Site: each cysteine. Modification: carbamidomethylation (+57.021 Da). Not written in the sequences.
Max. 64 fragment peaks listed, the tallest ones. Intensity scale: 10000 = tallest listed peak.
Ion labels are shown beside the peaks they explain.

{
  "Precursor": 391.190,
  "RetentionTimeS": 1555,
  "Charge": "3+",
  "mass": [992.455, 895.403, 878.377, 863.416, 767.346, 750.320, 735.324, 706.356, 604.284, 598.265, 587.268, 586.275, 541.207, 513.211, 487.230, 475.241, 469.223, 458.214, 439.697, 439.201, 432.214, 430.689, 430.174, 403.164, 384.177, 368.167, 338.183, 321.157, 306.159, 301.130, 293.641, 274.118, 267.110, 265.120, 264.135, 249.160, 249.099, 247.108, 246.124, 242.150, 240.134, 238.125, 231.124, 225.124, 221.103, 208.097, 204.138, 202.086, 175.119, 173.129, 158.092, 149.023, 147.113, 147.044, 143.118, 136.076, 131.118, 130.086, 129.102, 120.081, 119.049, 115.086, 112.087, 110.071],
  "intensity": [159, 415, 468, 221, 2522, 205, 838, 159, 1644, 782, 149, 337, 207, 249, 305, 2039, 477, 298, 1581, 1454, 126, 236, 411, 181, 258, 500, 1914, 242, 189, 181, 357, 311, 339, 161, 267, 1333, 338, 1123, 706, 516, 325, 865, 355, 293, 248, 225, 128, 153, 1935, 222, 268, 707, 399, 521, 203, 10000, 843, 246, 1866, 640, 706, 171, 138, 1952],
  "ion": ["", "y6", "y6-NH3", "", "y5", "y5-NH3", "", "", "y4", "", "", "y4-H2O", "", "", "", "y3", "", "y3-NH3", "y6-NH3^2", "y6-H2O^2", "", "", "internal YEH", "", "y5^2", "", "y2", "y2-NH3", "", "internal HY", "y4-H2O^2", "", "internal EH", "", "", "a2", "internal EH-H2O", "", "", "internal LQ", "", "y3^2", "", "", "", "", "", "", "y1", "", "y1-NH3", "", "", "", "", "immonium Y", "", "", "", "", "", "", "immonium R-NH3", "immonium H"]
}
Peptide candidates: {"YLQYEHYR": "99%"}
Matched intensity: 67%
Cleavages seen: 6 of 7
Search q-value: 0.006
Order not fixed by the main ion series: Y1-L2

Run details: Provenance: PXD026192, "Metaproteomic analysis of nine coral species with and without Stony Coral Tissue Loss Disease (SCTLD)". Enzyme used for proteolysis: trypsin. The instrument was Orbitrap Fusion Lumos.